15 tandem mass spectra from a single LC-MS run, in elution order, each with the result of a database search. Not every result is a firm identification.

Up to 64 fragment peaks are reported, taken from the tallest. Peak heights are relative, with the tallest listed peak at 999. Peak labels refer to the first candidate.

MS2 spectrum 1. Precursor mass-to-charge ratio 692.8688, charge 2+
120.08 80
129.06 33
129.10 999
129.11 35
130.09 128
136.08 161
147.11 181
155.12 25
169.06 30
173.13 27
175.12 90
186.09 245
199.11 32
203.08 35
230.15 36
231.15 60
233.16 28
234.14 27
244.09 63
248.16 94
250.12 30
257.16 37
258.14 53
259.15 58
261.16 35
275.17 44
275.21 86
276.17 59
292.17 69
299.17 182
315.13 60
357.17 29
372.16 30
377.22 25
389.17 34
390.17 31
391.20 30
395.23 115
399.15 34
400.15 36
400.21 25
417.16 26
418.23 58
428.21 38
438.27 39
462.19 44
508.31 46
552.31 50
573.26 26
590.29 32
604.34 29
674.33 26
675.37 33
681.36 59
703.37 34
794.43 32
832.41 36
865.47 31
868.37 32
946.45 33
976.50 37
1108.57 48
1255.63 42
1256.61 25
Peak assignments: 147.11 -> y1 | 275.21 -> y2 | 438.27 -> y3 | 552.31 -> y4 | 681.36 -> y5 | 794.43 -> y6 | 865.47 -> y7 | 1108.57 -> y9 | 1255.63 -> y10 | 276.17 -> b2 | 391.20 -> b3 | 590.29 -> b5 | 703.37 -> b6 | 832.41 -> b7 | 946.45 -> b8 | 129.10 -> y1-H2O | 130.09 -> y1-NH3 | 976.50 -> y8-NH3 | 259.15 -> b2-NH3 | 573.26 -> b5-NH3 | 315.13 -> int(DQA) | 357.17 -> int(IEN) | 428.21 -> int(DQAI) | 462.19 -> int(FDQA) | 120.08 -> imm F | 136.08 -> imm Y
Peptide call: KFDQAIENYKK via the M+1 peak, 0.99
Matched intensity: 56%
Bond coverage: 10 of 10
Taxon: Treponema denticola
Residues whose order the peaks leave open: none

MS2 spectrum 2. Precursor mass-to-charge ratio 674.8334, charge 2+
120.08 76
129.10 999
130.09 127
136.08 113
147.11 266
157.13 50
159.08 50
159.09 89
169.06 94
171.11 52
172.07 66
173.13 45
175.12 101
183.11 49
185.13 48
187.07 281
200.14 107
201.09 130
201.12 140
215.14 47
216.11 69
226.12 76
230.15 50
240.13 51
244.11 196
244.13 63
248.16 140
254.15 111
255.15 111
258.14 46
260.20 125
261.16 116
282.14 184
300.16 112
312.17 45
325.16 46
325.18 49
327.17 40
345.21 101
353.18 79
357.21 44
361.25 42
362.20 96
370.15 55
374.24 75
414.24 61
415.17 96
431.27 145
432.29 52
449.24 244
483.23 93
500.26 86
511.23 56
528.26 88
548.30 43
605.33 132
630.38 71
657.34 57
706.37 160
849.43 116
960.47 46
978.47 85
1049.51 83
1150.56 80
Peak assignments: 147.11 -> y1 | 261.16 -> y2 | 362.20 -> y3 | 449.24 -> y4 | 548.30 -> y5 | 605.33 -> y6 | 706.37 -> y7 | 849.43 -> y8 | 978.47 -> y9 | 1049.51 -> y10 | 187.07 -> b2 | 300.16 -> b3 | 129.10 -> y1-H2O | 130.09 -> y1-NH3 | 244.13 -> y2-NH3 | 960.47 -> y9-H2O | 169.06 -> b2-H2O | 282.14 -> b3-H2O | 353.18 -> b4-H2O | 159.08 -> a2 | 240.13 -> int(TGV-H2O) | 258.14 -> int(TGV)
Peptide call: EGLAEE(me)TGVSTNK, 0.85
Matched intensity: 51%
Bond coverage: 11 of 12
Taxon: Treponema denticola
Residues whose order the peaks leave open: E1-G2

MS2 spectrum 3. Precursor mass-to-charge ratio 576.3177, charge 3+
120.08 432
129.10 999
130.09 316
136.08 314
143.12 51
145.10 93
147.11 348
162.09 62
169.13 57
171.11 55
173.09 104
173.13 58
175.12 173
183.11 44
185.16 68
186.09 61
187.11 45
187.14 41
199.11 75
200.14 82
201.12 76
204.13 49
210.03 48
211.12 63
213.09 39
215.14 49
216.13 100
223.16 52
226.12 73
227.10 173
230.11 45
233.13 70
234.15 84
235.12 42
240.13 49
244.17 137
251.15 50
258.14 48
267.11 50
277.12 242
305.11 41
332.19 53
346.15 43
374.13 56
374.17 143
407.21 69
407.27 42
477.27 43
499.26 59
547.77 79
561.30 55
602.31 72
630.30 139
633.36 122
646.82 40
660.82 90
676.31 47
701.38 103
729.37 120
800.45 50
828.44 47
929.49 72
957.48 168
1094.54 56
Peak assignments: 147.11 -> y1 | 234.15 -> y2 | 477.27 -> y4 | 216.13 -> b2 | 129.10 -> y1-H2O | 130.09 -> y1-NH3 | 800.45 -> y7-NH3 | 199.11 -> b2-NH3 | 240.13 -> int(AVS-H2O) | 258.14 -> int(AVS) | 120.08 -> imm F
Peptide call: SKTAVSSFTLNIKDSK via the M+1 peak, 0.75

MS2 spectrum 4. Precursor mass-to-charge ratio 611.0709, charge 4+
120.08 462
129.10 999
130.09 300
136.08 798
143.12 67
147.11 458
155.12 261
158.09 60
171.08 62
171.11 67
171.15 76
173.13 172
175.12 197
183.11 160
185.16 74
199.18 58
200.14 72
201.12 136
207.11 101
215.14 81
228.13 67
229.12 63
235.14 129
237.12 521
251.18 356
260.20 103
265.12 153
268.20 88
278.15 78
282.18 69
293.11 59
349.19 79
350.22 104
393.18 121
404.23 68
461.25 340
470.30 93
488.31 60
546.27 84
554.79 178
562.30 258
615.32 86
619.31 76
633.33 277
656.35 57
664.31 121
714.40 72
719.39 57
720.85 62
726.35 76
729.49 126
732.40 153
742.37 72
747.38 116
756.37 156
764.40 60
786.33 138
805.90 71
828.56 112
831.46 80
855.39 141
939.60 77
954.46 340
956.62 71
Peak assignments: 175.12 -> y1 | 404.23 -> y4 | 461.25 -> y5 | 562.30 -> y6 | 633.33 -> y7 | 732.40 -> y8 | 350.22 -> b3 | 747.38 -> b8 | 664.31 -> b12²⁺ | 720.85 -> b13²⁺ | 756.37 -> b14²⁺ | 805.90 -> b15²⁺ | 158.09 -> y1-NH3 | 615.32 -> y7-H2O | 714.40 -> y8-H2O | 185.16 -> a2 | 719.39 -> a8 | 136.08 -> imm Y
Peptide call: IVHGSD(-h2o)GVKYEC(cam)LAVVVATGASAR, 0.55; IVHGS(-h2o)DGVKYEC(cam)LAVVVATGASAR, 0.30
Taxon: Treponema denticola

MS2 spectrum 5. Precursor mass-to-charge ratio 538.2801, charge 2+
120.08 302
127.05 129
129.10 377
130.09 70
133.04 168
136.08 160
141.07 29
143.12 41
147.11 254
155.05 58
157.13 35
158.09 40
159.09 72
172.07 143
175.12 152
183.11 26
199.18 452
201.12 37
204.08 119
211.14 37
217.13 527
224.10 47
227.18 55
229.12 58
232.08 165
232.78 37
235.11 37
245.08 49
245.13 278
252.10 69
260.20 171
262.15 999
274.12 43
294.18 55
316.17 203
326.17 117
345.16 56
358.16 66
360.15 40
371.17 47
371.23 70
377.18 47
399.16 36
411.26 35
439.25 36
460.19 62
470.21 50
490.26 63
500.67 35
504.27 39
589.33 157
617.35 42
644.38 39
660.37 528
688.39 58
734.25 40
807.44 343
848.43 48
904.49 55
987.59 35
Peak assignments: 175.12 -> y1 | 262.15 -> y2 | 377.18 -> y3 | 490.26 -> y4 | 589.33 -> y5 | 660.37 -> y6 | 807.44 -> y7 | 904.49 -> y8 | 172.07 -> b2 | 158.09 -> y1-NH3 | 245.13 -> y2-NH3 | 360.15 -> y3-NH3 | 155.05 -> b2-NH3 | 252.10 -> b3-NH3 | 399.16 -> b4-NH3 | 470.21 -> b5-NH3 | 201.12 -> int(LD-CO) | 229.12 -> int(LD) | 316.17 -> int(PFA) | 120.08 -> imm F
Peptide call: GNPFAVLDSR, 0.99
Matched intensity: 48%
Bond coverage: 8 of 9
Taxon: Treponema denticola
Termini: one end was not made by the enzyme
Residues whose order the peaks leave open: G1-N2

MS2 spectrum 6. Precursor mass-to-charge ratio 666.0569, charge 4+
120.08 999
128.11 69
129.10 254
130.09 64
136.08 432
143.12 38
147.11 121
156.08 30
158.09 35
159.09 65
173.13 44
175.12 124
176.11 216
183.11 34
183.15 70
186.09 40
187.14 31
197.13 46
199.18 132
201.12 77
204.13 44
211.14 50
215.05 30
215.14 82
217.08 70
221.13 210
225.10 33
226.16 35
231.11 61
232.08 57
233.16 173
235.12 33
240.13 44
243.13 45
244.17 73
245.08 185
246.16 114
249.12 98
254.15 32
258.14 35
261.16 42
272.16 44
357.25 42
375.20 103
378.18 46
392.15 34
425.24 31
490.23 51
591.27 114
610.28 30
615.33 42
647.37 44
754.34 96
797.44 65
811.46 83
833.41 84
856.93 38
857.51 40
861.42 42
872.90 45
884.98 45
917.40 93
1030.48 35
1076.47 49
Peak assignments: 175.12 -> y1 | 246.16 -> y2 | 375.20 -> y3 | 490.23 -> y4 | 591.27 -> y5 | 754.34 -> y6 | 917.40 -> y7 | 1030.48 -> y8 | 872.90 -> y14²⁺ | 1076.47 -> y17²⁺ | 249.12 -> b2 | 158.09 -> y1-NH3 | 231.11 -> b2-H2O | 378.18 -> b3-H2O | 221.13 -> a2 | 215.14 -> int(IE-CO) | 217.08 -> int(TD) | 225.10 -> int(HS) | 233.16 -> int(FI-CO) | 243.13 -> int(IE) | 245.08 -> int(DE) | 261.16 -> int(FI) | 120.08 -> imm F | 136.08 -> imm Y
Peptide call: FTFIEYDNRGHSYLYYTDEAR via the M+1 peak, 0.99
Matched intensity: 58%
Bond coverage: 11 of 20
Taxon: Treponema denticola
Residues whose order the peaks leave open: F1-T2, F3-I4, E5-D7, N8-Y13

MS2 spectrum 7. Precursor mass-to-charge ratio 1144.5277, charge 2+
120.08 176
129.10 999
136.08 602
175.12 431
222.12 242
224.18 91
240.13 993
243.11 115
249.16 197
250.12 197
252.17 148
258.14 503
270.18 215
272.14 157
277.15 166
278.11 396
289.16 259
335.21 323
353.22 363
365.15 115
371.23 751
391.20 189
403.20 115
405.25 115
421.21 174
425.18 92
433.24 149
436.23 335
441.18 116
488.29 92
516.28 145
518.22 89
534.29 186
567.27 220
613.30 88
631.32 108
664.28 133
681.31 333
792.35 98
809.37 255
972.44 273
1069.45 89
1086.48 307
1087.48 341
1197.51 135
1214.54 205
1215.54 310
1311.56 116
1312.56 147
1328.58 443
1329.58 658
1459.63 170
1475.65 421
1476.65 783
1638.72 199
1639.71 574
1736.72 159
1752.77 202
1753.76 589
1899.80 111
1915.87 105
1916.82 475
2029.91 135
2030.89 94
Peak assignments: 175.12 -> y1 | 289.16 -> y2 | 436.23 -> y3 | 567.27 -> y4 | 681.31 -> y5 | 809.37 -> y6 | 972.44 -> y7 | 1086.48 -> y8 | 1214.54 -> y9 | 1328.58 -> y10 | 1475.65 -> y11 | 1638.72 -> y12 | 1752.77 -> y13 | 258.14 -> b2 | 371.23 -> b3 | 534.29 -> b4 | 272.14 -> y2-NH3 | 664.28 -> y5-NH3 | 792.35 -> y6-NH3 | 1069.45 -> y8-NH3 | 1197.51 -> y9-NH3 | 1311.56 -> y10-NH3 | 240.13 -> b2-H2O | 353.22 -> b3-H2O | 516.28 -> b4-H2O | 243.11 -> int(NQ) | 249.16 -> int(LY-CO) | 250.12 -> int(YN-CO) | 277.15 -> int(LY) | 278.11 -> int(YN) | 391.20 -> int(LYN) | 425.18 -> int(NYF) | 441.18 -> int(YNY) | 120.08 -> imm F | 136.08 -> imm Y | 1087.48 -> y8 M+1 | 1215.54 -> y9 M+1 | 1312.56 -> y10-NH3 M+1 | 1329.58 -> y10 M+1 | 1476.65 -> y11 M+1 | 1639.71 -> y12 M+1 | 1753.76 -> y13 M+1
Peptide call: EKLYNYFNQNYQNMFNR via the M+2 peak, 0.85; EKLYN(deam)YFNQNYQNMFNR via the M+1 peak, 0.10
Matched intensity: 75%
Bond coverage: 15 of 16
Taxon: Treponema denticola
Residues whose order the peaks leave open: E1-K2

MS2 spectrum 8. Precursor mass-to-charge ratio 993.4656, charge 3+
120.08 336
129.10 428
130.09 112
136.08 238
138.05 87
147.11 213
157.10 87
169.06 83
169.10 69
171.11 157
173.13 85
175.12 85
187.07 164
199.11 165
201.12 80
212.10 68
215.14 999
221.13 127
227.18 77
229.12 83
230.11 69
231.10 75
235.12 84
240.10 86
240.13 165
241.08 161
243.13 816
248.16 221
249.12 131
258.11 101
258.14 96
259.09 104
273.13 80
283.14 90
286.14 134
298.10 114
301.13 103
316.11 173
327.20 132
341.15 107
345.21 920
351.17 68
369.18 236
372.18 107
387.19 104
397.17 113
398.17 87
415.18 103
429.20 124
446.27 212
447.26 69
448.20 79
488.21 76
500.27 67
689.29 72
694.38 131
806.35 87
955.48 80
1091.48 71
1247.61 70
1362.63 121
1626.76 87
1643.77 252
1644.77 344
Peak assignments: 147.11 -> y1 | 248.16 -> y2 | 345.21 -> y3 | 694.38 -> y6 | 955.48 -> y8 | 1643.77 -> y14 | 243.13 -> b2 | 372.18 -> b3 | 429.20 -> b4 | 129.10 -> y1-H2O | 130.09 -> y1-NH3 | 327.20 -> y3-H2O | 1626.76 -> y14-NH3 | 215.14 -> a2 | 157.10 -> int(GV) | 169.06 -> int(EG-H2O) | 169.10 -> int(PA) | 171.11 -> int(TP-CO) | 187.07 -> int(EG) | 199.11 -> int(TP) | 201.12 -> int(VE-CO) | 212.10 -> int(QT-H2O) | 221.13 -> int(TF-CO) | 229.12 -> int(VE) | 230.11 -> int(QT) | 231.10 -> int(EE-CO) | 235.12 -> int(HP) | 240.10 -> int(EQ-H2O) | 241.08 -> int(EE-H2O) | 249.12 -> int(TF) | 258.11 -> int(EQ) | 259.09 -> int(EE) | 273.13 -> int(YH-CO) | 283.14 -> int(PAN) | 286.14 -> int(EGV) | 298.10 -> int(EEG-H2O) | 301.13 -> int(YH) | 316.11 -> int(EEG) | 398.17 -> int(PAND) | 415.18 -> int(EEGV) | 448.20 -> int(FYH) | 689.29 -> int(PANDYQ) | 120.08 -> imm F | 136.08 -> imm Y | 1644.77 -> y14 M+1
Peptide call: IEEGVEQTFYHPANDYQNFTFTPTK via the M+2 peak, 0.80; IEEGVEQTFYHPANDYQ(deam)NFTFTPTK via the M+1 peak, 0.05
Taxon: Treponema denticola

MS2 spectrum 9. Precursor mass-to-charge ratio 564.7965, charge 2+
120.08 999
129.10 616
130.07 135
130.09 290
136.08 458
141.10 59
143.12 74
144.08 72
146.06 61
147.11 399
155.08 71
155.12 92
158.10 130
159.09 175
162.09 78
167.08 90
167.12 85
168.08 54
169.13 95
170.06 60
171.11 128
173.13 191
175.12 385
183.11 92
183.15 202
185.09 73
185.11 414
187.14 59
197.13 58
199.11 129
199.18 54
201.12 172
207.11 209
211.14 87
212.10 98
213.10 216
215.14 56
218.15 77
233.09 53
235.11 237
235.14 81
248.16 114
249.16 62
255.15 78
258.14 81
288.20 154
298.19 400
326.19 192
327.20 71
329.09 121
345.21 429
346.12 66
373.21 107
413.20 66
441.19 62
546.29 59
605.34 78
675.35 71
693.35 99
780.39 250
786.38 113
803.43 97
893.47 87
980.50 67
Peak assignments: 147.11 -> y1 | 248.16 -> y2 | 345.21 -> y3 | 675.35 -> y6 | 326.19 -> b2 | 129.10 -> y1-H2O | 130.09 -> y1-NH3 | 327.20 -> y3-H2O | 249.16 -> y5-H2O²⁺ | 786.38 -> y7-NH3 | 298.19 -> a2 | 346.12 -> int(QC(cam)G) | 159.09 -> imm W
Peptide call: (+26)-LWQC(cam)GLPTK, 0.90
Matched intensity: 30%
Bond coverage: 5 of 8
Taxon: Treponema denticola
Residues whose order the peaks leave open: L1-W2, C4-L6

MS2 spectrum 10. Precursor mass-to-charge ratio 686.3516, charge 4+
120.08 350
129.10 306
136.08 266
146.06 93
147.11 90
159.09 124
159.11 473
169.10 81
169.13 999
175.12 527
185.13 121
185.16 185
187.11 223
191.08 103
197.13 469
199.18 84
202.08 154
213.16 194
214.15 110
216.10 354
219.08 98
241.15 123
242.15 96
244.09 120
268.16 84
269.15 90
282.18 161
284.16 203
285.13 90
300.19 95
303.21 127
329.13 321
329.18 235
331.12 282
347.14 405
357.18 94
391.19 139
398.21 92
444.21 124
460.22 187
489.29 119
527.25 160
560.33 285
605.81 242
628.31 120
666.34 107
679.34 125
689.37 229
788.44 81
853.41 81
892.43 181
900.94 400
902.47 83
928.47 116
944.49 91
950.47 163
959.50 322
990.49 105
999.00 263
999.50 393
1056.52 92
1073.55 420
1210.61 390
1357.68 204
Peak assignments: 175.12 -> y1 | 303.21 -> y2 | 489.29 -> y3 | 560.33 -> y4 | 689.37 -> y5 | 788.44 -> y6 | 959.50 -> y8 | 1073.55 -> y9 | 1210.61 -> y10 | 605.81 -> y10²⁺ | 1357.68 -> y11 | 679.34 -> y11²⁺ | 900.94 -> y15²⁺ | 950.47 -> y16²⁺ | 999.00 -> y17²⁺ | 666.34 -> y17³⁺ | 219.08 -> b2 | 347.14 -> b3 | 460.22 -> b4 | 1056.52 -> y9-NH3 | 892.43 -> y15-NH3²⁺ | 990.49 -> y17-NH3²⁺ | 329.13 -> b3-H2O | 628.31 -> b6-H2O | 191.08 -> a2 | 159.11 -> int(VS-CO) | 169.10 -> int(VS-H2O) | 169.13 -> int(VP-CO) | 185.16 -> int(LV-CO) | 187.11 -> int(VS) | 197.13 -> int(VP) | 202.08 -> int(SN) | 213.16 -> int(LV) | 214.15 -> int(QL-CO) | 216.10 -> int(SQ) | 242.15 -> int(QL) | 244.09 -> int(NE) | 284.16 -> int(SVP) | 285.13 -> int(FH) | 329.18 -> int(SQL) | 331.12 -> int(SNE) | 357.18 -> int(NEL) | 398.21 -> int(PVSN) | 444.21 -> int(SNEL) | 527.25 -> int(PVSNE) | 120.08 -> imm F | 159.09 -> imm W | 999.50 -> y17²⁺ M+1
Peptide call: MSQLVSVPVSNELFHNGNVEAWKR via the M+1 peak, 0.99
Matched intensity: 85%
Bond coverage: 16 of 23
Taxon: Treponema denticola
Residues whose order the peaks leave open: M1-S2, V5-V7, S10-L13, G17-N18

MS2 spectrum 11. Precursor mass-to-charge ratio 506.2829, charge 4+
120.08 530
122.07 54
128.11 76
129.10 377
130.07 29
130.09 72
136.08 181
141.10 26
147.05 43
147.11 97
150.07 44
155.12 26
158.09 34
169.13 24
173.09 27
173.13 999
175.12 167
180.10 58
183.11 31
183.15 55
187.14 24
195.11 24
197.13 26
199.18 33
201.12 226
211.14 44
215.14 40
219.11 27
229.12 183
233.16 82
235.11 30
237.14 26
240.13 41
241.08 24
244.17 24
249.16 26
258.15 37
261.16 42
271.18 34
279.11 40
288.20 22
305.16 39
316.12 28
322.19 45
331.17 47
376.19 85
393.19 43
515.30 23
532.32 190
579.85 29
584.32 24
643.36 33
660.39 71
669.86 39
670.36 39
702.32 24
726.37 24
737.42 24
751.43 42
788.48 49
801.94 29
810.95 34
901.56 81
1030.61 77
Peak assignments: 175.12 -> y1 | 322.19 -> y2 | 532.32 -> y4 | 660.39 -> y5 | 788.48 -> y6 | 901.56 -> y7 | 1030.61 -> y8 | 579.85 -> y9²⁺ | 810.95 -> y13²⁺ | 201.12 -> b2 | 158.09 -> y1-NH3 | 305.16 -> y2-NH3 | 515.30 -> y4-NH3 | 643.36 -> y5-NH3 | 737.42 -> y12-H2O²⁺ | 801.94 -> y13-H2O²⁺ | 183.11 -> b2-H2O | 173.13 -> a2 | 183.15 -> int(PI-CO) | 211.14 -> int(PI) | 233.16 -> int(IF-CO) | 240.13 -> int(KE-H2O) | 258.15 -> int(KE) | 261.16 -> int(IF) | 316.12 -> int(EEG) | 120.08 -> imm F
Peptide call: SLSIEEGFKELKQPIFR via the M+1 peak, 0.99
Matched intensity: 59%
Bond coverage: 10 of 16
Taxon: Treponema denticola
Residues whose order the peaks leave open: S1-L2, S3-I4, E5-F8, P14-I15

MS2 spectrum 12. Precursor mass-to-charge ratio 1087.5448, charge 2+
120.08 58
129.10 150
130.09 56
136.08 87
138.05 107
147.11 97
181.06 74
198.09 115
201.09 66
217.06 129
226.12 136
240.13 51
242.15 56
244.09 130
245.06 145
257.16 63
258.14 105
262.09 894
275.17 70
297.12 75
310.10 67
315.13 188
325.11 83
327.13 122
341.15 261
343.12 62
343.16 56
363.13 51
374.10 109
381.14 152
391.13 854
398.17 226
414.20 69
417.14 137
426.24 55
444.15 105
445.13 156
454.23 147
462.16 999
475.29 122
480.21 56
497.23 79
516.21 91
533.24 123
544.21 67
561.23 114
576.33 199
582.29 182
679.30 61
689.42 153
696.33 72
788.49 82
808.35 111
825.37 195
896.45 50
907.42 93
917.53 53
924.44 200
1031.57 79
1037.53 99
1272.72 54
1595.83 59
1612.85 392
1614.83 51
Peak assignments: 147.11 -> y1 | 275.17 -> y2 | 475.29 -> y4 | 576.33 -> y5 | 689.42 -> y6 | 788.49 -> y7 | 917.53 -> y8 | 1031.57 -> y9 | 1272.72 -> y11 | 1612.85 -> y14 | 262.09 -> b2 | 391.13 -> b3 | 462.16 -> b4 | 561.23 -> b5 | 129.10 -> y1-H2O | 130.09 -> y1-NH3 | 257.16 -> y2-H2O | 258.14 -> y2-NH3 | 1595.83 -> y14-NH3 | 198.09 -> b2-CH4SO | 245.06 -> b2-NH3 | 327.13 -> b3-CH4SO | 374.10 -> b3-NH3 | 398.17 -> b4-CH4SO | 444.15 -> b4-H2O | 445.13 -> b4-NH3 | 497.23 -> b5-CH4SO | 544.21 -> b5-NH3 | 363.13 -> a3 | 533.24 -> a5 | 201.09 -> int(EA) | 226.12 -> int(PQ) | 242.15 -> int(LQ) | 244.09 -> int(NE) | 297.12 -> int(NEA-H2O) | 315.13 -> int(NEA) | 341.15 -> int(PQD) | 343.16 -> int(NEV) | 414.20 -> int(NEAV) | 582.29 -> int(PQDLQ) | 696.33 -> int(PQDLQN)
Peptide call: M(ox)NEAVPQDLQNEVITSLQK via the M+1 peak, 0.98
Matched intensity: 76%
Bond coverage: 13 of 18
Taxon: Treponema denticola
Residues whose order the peaks leave open: M1-N2, P6-D8, L9-Q10, S16-L17

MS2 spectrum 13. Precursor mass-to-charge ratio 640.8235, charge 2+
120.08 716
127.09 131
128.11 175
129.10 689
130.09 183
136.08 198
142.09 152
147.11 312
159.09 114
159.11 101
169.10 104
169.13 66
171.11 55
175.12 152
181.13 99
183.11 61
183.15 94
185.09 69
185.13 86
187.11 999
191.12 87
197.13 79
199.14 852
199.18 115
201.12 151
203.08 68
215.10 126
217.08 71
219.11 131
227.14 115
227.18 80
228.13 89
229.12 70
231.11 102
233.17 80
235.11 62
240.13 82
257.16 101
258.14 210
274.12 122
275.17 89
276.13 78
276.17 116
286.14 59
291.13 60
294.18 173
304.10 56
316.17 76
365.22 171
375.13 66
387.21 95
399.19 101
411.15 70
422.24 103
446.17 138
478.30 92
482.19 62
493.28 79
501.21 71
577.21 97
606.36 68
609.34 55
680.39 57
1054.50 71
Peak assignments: 147.11 -> y1 | 294.18 -> y2 | 365.22 -> y3 | 478.30 -> y4 | 609.34 -> y5 | 680.39 -> y6 | 1054.50 -> y10 | 227.14 -> b2 | 399.19 -> b4 | 129.10 -> y1-H2O | 130.09 -> y1-NH3 | 199.14 -> a2 | 274.12 -> int(MAA) | 286.14 -> int(IGD) | 304.10 -> int(GDM) | 316.17 -> int(AMI) | 375.13 -> int(GDMA) | 387.21 -> int(AAMI) | 120.08 -> imm F
Peptide call: (ac)-AIGDMAAMIAFK, 0.90
Matched intensity: 43%
Bond coverage: 8 of 11
Taxon: Treponema denticola
Residues whose order the peaks leave open: A1-I2, G3-D4, M5-A6

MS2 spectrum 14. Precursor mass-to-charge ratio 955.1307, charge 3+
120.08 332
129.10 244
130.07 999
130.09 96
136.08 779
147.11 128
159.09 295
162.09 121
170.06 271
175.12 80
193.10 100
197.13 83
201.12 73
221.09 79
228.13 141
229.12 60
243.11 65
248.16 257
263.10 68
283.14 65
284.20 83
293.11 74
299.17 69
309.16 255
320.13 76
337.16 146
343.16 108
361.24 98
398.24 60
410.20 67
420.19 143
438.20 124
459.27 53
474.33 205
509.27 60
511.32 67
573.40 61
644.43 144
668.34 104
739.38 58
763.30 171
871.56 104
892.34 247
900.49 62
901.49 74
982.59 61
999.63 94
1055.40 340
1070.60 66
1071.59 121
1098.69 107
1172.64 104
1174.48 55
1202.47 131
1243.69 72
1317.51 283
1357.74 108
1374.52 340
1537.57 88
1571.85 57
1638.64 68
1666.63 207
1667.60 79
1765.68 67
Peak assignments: 147.11 -> y1 | 248.16 -> y2 | 361.24 -> y3 | 474.33 -> y4 | 573.40 -> y5 | 644.43 -> y6 | 871.56 -> y8 | 999.63 -> y9 | 1098.69 -> y10 | 763.30 -> b6 | 892.34 -> b7 | 1055.40 -> b8 | 1202.47 -> b9 | 1317.51 -> b10 | 1374.52 -> b11 | 1537.57 -> b12 | 1666.63 -> b13 | 1765.68 -> b14 | 129.10 -> y1-H2O | 130.09 -> y1-NH3 | 982.59 -> y9-NH3 | 1174.48 -> a9 | 1638.64 -> a13 | 193.10 -> int(GY-CO) | 201.12 -> int(EV-CO) | 221.09 -> int(GY) | 228.13 -> int(VQ) | 229.12 -> int(EV) | 243.11 -> int(QN) | 263.10 -> int(FD) | 284.20 -> int(IAV) | 293.11 -> int(EY) | 299.17 -> int(NIA) | 320.13 -> int(FDG) | 398.24 -> int(NIAV) | 120.08 -> imm F | 136.08 -> imm Y
Peptide call: (ac)-YRDNGDEYFDGYEVVQNIAVLITK, 0.45

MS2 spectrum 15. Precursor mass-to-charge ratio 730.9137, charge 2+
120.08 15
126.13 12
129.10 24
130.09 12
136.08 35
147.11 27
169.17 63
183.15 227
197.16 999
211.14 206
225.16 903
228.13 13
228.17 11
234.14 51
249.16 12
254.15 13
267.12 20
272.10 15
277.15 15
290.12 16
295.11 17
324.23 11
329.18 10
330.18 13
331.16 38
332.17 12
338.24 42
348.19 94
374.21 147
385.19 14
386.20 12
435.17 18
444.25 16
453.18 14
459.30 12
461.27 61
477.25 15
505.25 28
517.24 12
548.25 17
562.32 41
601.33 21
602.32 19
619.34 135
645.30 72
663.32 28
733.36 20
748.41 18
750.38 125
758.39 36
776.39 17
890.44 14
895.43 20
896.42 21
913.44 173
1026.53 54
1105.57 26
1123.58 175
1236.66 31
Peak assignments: 147.11 -> y1 | 234.14 -> y2 | 348.19 -> y3 | 461.27 -> y4 | 619.34 -> y6 | 750.38 -> y7 | 913.44 -> y8 | 1026.53 -> y9 | 1123.58 -> y10 | 1236.66 -> y11 | 225.16 -> b2 | 338.24 -> b3 | 129.10 -> y1-H2O | 130.09 -> y1-NH3 | 330.18 -> y3-H2O | 331.16 -> y3-NH3 | 444.25 -> y4-NH3 | 601.33 -> y6-H2O | 602.32 -> y6-NH3 | 733.36 -> y7-NH3 | 895.43 -> y8-H2O | 896.42 -> y8-NH3 | 1105.57 -> y10-H2O | 197.16 -> a2 | 183.15 -> int(IP-CO) | 211.14 -> int(IP) | 228.13 -> int(LN) | 249.16 -> int(LY-CO) | 267.12 -> int(YM-CO) | 272.10 -> int(MGT-H2O) | 277.15 -> int(LY) | 290.12 -> int(MGT) | 295.11 -> int(YM) | 324.23 -> int(IPL) | 329.18 -> int(TLN) | 374.21 -> int(PLY) | 386.20 -> int(GTLN) | 453.18 -> int(YMGT) | 505.25 -> int(PLYM) | 663.32 -> int(PLYMGT) | 136.08 -> imm Y
Peptide call: (+26)-VVIPLYMGTLNSK, 0.85
Matched intensity: 90%
Bond coverage: 10 of 12
Taxon: Treponema denticola
Residues whose order the peaks leave open: V1-V2, G8-T9

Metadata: Sample from Treponema denticola ATCC 35405. Sample details: strain: ATCC 35405. Digested with trypsin. For these measurements the instrument was Q Exactive.